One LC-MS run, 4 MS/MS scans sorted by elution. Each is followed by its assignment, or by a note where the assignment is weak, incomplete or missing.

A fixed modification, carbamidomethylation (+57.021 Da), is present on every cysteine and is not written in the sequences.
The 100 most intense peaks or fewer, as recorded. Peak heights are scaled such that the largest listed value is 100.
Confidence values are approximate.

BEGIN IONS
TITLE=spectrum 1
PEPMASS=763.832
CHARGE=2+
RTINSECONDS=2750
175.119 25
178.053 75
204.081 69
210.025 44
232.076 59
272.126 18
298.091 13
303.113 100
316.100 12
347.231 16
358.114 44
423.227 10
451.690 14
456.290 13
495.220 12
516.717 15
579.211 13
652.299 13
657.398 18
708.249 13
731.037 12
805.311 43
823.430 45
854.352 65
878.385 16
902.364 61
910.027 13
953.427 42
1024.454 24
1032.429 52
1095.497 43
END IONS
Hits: unassigned

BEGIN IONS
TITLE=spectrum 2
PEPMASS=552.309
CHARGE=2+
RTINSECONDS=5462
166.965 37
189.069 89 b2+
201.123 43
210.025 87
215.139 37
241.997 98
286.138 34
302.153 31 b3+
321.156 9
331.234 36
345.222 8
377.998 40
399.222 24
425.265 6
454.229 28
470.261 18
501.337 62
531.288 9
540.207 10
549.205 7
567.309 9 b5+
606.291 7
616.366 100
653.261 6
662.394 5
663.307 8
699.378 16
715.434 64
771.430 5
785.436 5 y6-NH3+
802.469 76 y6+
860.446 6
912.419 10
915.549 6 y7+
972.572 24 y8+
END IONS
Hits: {"MGIKHRFSK": 0.65}

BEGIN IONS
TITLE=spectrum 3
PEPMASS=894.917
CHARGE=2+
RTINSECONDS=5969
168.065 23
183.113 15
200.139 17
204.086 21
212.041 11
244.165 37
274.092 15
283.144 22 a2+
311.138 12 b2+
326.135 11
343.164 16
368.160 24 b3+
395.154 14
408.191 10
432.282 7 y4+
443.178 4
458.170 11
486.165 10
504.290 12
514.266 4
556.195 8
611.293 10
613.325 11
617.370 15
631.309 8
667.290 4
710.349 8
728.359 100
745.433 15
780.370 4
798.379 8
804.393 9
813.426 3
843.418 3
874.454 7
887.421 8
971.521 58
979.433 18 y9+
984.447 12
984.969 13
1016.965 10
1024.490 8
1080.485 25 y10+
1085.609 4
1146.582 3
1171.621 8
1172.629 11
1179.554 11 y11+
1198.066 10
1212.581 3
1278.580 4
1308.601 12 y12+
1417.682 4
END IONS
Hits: {"FYGLEVTGEMDDATLK": 0.90}
Calculated mass: 1787.8288 Da | Organism: Salmo salar

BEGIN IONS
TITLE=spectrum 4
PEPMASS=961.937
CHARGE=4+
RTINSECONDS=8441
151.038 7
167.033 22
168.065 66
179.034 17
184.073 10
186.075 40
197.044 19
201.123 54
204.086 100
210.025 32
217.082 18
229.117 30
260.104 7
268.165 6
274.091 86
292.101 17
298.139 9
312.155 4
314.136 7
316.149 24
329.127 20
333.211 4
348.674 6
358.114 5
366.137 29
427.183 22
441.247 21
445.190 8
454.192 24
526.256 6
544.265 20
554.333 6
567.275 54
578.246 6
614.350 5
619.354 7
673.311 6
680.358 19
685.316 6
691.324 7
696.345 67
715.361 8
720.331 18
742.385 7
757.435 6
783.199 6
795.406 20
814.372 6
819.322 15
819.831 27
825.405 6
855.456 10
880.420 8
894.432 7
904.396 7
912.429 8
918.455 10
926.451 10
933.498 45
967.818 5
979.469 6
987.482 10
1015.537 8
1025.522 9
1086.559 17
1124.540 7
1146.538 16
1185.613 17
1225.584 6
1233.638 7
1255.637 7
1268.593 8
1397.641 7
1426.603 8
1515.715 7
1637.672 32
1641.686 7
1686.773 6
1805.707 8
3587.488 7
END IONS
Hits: unidentified

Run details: Taxon: Salmo salar. For digestion, trypsin was used. Instrument of acquisition: Q Exactive.